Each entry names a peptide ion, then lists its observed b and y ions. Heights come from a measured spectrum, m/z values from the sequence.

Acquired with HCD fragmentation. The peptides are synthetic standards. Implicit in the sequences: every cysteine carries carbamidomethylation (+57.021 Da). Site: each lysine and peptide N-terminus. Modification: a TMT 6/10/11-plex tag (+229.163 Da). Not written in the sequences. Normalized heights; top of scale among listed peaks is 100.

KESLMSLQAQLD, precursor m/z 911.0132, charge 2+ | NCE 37
134.045 ... 10 <y1+>
247.129 ... 7 <y2+>
375.187 ... 2 <y3+>
567.833 ... 100 <b6++>
587.428 ... 10 <b1+>
624.375 ... 42 <b7++>
688.405 ... 81 <b8++>
716.471 ... 8 <b2+>
723.923 ... 27 <b9++>
787.952 ... 7 <b10++>
803.503 ... 8 <b3+>
916.587 ... 12 <b4+>
1047.627 ... 13 <b5+>
1134.659 ... 16 <b6+>
1247.743 ... 10 <b7+>
1375.802 ... 7 <b8+>
1446.839 ... 3 <b9+>

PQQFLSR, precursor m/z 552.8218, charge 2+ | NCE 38
175.119 ... 100 <y1+>
262.151 ... 16 <y2+>
327.223 ... 1 <b1+>
375.235 ... 9 <y3+>
455.282 ... 37 <b2+>
522.303 ... 13 <y4+>
583.340 ... 90 <b3+>
650.362 ... 11 <y5+>
730.409 ... 66 <b4+>
778.421 ... 10 <y6+>
843.493 ... 28 <b5+>

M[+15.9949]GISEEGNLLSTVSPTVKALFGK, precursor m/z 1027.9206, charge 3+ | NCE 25
376.276 ... 16 <y1+>
377.206 ... 17 <b1+>
433.297 ... 50 <y2+>
547.311 ... 37 <b3+>
580.366 ... 20 <y3+>
693.450 ... 15 <y4+>
709.960 ... 80 <y9++>
753.476 ... 100 <y10++>
763.386 ... 16 <b5+>
764.487 ... 24 <y5+>
853.534 ... 31 <y12++>
892.428 ... 52 <b6+>
897.050 ... 38 <y13++>
953.593 ... 22 <y14++>
1063.493 ... 18 <b8+>
1095.667 ... 55 <y17++>
1159.638 ... 27 <b18++>
1160.188 ... 46 <y18++>
1176.577 ... 41 <b9+>
1195.156 ... 24 <b19++>
1251.698 ... 38 <b20++>
1268.225 ... 41 <y20++>
1289.661 ... 22 <b10+>
1325.232 ... 42 <b21++>
1353.278 ... 26 <y22++>
1418.914 ... 56 <y9+>
1505.946 ... 55 <y10+>

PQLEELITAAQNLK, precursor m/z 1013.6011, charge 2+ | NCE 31
376.276 ... 89 <y1+>
455.282 ... 33 <b2+>
489.360 ... 44 <y2+>
568.366 ... 11 <b3+>
603.403 ... 22 <y3+>
697.408 ... 33 <b4+>
731.461 ... 22 <y4+>
802.498 ... 33 <y5+>
826.451 ... 56 <b5+>
873.536 ... 44 <y6+>
939.535 ... 67 <b6+>
974.583 ... 100 <y7+>
1052.619 ... 89 <b7+>
1087.667 ... 44 <y8+>
1153.667 ... 33 <b8+>
1200.751 ... 22 <y9+>
1224.704 ... 11 <b9+>
1295.741 ... 33 <b10+>
1329.794 ... 11 <y10+>
1423.799 ... 11 <b11+>
1458.837 ... 33 <y11+>

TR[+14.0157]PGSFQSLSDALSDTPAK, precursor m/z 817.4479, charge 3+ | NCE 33
272.686 ... 17 <y3++>
323.210 ... 5 <y4++>
376.276 ... 14 <y1+>
447.313 ... 10 <y2+>
509.288 ... 6 <b7++>
544.366 ... 77 <y3+>
552.804 ... 14 <b8++>
609.346 ... 16 <b9++>
645.413 ... 30 <y4+>
652.862 ... 11 <b10++>
710.375 ... 100 <b11++>
745.894 ... 85 <b12++>
760.440 ... 25 <y5+>
802.436 ... 46 <b13++>
845.952 ... 17 <b14++>
847.472 ... 49 <y6+>
903.465 ... 46 <b15++>
953.989 ... 25 <b16++>
960.556 ... 14 <y7+>
1031.593 ... 7 <y8+>
1146.620 ... 10 <y9+>
1217.684 ... 4 <b9+>
1233.652 ... 4 <y10+>
1490.780 ... 5 <b12+>

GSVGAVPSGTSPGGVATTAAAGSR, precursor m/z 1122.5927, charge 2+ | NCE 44
175.119 ... 12 <y1+>
262.151 ... 2 <y2+>
287.192 ... 17 <b1+>
319.172 ... 3 <y3+>
374.224 ... 43 <b2+>
390.210 ... 4 <y4+>
461.247 ... 4 <y5+>
473.292 ... 23 <b3+>
530.314 ... 100 <b4+>
532.284 ... 7 <y6+>
601.351 ... 84 <b5+>
633.331 ... 4 <y7+>
700.419 ... 27 <b6+>
734.379 ... 3 <y8+>
805.416 ... 5 <y9+>
904.485 ... 1 <y10+>
941.525 ... 2 <b9+>
961.506 ... 3 <y11+>
1018.528 ... 3 <y12+>
1042.573 ... 1 <b10+>
1115.580 ... 14 <y13+>
1129.605 ... 2 <b11+>
1202.612 ... 4 <y14+>
1303.660 ... 2 <y15+>
1360.682 ... 3 <y16+>
1447.714 ... 2 <y17+>
1544.766 ... 13 <y18+>
1643.835 ... 1 <y19+>

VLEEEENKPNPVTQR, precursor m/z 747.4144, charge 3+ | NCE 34
175.119 ... 45 <y1+>
329.239 ... 45 <b1+>
404.225 ... 18 <y3+>
442.323 ... 18 <b2+>
571.365 ... 27 <b3+>
584.854 ... 18 <y8++>
600.346 ... 27 <y5+>
641.875 ... 27 <y9++>
700.408 ... 18 <b4+>
706.396 ... 27 <y10++>
715.401 ... 100 <b8++>
770.918 ... 18 <y11++>
811.442 ... 64 <y7+>
820.948 ... 55 <b10++>
829.450 ... 18 <b5+>
835.439 ... 18 <y12++>
899.960 ... 9 <y13++>
919.009 ... 18 <b12++>
956.502 ... 45 <y14++>
958.493 ... 18 <b6+>
1033.562 ... 18 <b14++>

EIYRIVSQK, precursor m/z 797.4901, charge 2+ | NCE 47
359.213 ... 100 <b1+>
376.276 ... 18 <y1+>
396.234 ... 2 <b4++>
472.297 ... 51 <b2+>
504.334 ... 5 <y2+>
591.366 ... 15 <y3+>
635.360 ... 25 <b3+>
690.435 ... 7 <y4+>
791.461 ... 12 <b4+>
803.519 ... 5 <y5+>
1090.646 ... 2 <b7+>